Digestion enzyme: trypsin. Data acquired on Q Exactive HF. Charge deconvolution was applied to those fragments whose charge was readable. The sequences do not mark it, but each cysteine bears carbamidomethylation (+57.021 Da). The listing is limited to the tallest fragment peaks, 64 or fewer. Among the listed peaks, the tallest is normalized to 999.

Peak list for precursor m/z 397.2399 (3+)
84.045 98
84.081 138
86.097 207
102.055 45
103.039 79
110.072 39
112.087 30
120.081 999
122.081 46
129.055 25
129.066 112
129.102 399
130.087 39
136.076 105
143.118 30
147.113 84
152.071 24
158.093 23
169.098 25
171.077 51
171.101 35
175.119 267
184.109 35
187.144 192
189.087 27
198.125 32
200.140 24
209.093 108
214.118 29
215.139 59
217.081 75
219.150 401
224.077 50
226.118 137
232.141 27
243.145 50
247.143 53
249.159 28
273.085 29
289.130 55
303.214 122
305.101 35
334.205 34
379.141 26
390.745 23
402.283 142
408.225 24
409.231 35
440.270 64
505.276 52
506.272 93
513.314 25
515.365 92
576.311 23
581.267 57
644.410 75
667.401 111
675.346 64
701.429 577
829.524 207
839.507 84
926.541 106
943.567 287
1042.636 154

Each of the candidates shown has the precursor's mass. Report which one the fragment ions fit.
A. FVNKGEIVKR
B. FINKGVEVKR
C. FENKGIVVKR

(A)

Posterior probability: 0.99
Fragment assignments: 84.045 E-H2O immonium; 84.081 K-NH3 immonium; 86.097 L/I immonium; 102.055 E immonium; 112.087 R-NH3 immonium; 120.081 F immonium; 158.093 y1-NH3; 175.119 y1; 214.118 int. VN; 219.150 a2; 243.145 int. NK; 247.143 b2; 303.214 y2; 402.283 y3; 515.365 y4; 644.410 y5; 675.346 b6; 701.429 y6; 829.524 y7; 926.541 y8-NH3; 943.567 y8; 1042.636 y9